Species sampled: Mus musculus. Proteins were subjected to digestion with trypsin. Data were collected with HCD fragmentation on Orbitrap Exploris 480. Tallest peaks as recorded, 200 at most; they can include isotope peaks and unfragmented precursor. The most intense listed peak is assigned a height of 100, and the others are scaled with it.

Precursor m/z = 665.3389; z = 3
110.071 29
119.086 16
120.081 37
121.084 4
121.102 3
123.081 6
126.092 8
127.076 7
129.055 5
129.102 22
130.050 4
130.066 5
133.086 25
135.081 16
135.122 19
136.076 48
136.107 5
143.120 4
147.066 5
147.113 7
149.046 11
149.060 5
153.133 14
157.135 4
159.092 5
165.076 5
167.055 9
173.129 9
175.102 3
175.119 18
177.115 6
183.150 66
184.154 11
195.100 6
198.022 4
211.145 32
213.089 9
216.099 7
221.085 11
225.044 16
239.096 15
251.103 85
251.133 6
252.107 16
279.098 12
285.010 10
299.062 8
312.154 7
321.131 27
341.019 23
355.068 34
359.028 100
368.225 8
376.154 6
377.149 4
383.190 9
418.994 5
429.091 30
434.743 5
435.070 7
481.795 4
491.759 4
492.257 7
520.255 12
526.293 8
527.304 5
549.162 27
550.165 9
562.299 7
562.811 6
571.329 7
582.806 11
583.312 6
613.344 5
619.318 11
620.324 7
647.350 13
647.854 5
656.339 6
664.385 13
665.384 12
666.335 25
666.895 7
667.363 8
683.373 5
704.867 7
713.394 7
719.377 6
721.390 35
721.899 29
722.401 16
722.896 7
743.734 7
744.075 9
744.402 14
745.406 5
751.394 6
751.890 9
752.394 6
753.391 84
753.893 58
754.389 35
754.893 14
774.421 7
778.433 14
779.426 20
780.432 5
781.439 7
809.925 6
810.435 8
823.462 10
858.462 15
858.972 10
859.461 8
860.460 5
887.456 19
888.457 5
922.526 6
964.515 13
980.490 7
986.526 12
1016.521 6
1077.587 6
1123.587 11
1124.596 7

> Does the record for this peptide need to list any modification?
Yes, it carries oxidation on M12 and a heavy SILAC label on K18.

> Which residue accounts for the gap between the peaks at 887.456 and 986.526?
It works out to 99.070, which fits valine (V) (residue mass 99.068).

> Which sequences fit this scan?
DYPLPDVAHVTM(ox)LSASQK(+6)
Probability: 99%
Alternatives: none

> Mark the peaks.
110.071 imm. H, 135.122 y1-H2O, 136.076 imm. Y, 136.107 y1-NH3, 153.133 y1, 251.103 a2, 252.107 a2 iso1, 279.098 b2, 312.154 PDV internal, 368.225 y3, 376.154 b3, 383.190 PDVA internal, 520.255 PDVAH internal, 526.293 y5, 562.299 y10++, 619.318 PDVAHV internal, 620.324 PDVAHV internal iso1, 647.350 y12++, 647.854 y12++ iso1, 704.867 y13++, 721.390 y14-CH4SO++, 753.391 y14++, 753.893 y14++ iso1, 754.389 y14++ iso2, 754.893 y14++ iso3, 809.925 y15++, 823.462 y8-CH4SO, 858.462 y16++, 887.456 y8, 888.457 y8 iso1, 922.526 y9-CH4SO, 986.526 y9, 1123.587 y10, 1124.596 y10 iso1